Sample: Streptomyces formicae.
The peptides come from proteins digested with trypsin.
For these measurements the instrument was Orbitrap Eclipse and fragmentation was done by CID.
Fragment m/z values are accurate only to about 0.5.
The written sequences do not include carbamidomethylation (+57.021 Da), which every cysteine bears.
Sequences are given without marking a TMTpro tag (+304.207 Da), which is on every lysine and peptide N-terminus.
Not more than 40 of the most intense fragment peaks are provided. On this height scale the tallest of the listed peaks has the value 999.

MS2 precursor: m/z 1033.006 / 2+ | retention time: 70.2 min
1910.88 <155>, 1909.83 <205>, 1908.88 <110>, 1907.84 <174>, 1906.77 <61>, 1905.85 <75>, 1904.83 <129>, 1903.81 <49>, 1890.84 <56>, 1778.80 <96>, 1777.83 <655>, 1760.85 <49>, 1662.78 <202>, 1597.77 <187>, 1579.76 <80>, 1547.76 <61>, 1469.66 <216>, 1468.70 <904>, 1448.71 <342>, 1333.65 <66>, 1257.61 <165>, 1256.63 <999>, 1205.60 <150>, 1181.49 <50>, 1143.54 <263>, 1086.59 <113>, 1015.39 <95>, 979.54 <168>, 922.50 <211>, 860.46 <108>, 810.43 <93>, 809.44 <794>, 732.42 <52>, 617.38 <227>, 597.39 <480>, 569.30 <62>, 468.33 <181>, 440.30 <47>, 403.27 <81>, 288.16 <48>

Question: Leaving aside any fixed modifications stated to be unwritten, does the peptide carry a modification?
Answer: Negative.

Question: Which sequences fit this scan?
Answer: YEPDLGPEQDVDDLR - very strong, 99%

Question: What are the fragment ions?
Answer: 288.16 y2+, 403.27 y3+, 440.30 a1+, 468.33 b1+, 569.30 a2+, 597.39 b2+, 617.38 y5+, 732.42 y6+, 809.44 b4+, 810.43 b4+ M+1, 860.46 y7+, 922.50 b5+, 979.54 b6+, 1086.59 y9+, 1143.54 y10+, 1205.60 b8+, 1256.63 y11+, 1257.61 y11+ M+1, 1333.65 b9+, 1448.71 b10+, 1468.70 y13+, 1469.66 y13+ M+1, 1547.76 b11+, 1579.76 y14-H2O+, 1597.77 y14+, 1662.78 b12+, 1760.85 b13-NH3+, 1777.83 b13+, 1778.80 b13+ M+1, 1890.84 b14+

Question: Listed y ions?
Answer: y2, y3, y5, y6, y7, y9, y10, y11, y13 and y14.

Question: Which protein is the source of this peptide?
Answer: DUF5063 domain-containing protein (KY5_4285, A0A291QCW3), residues 73 to 87.

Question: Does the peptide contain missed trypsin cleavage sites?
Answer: No, none.

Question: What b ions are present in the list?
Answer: b1, b2, b4, b5, b6, b8, b9, b10, b11, b12, b13 and b14.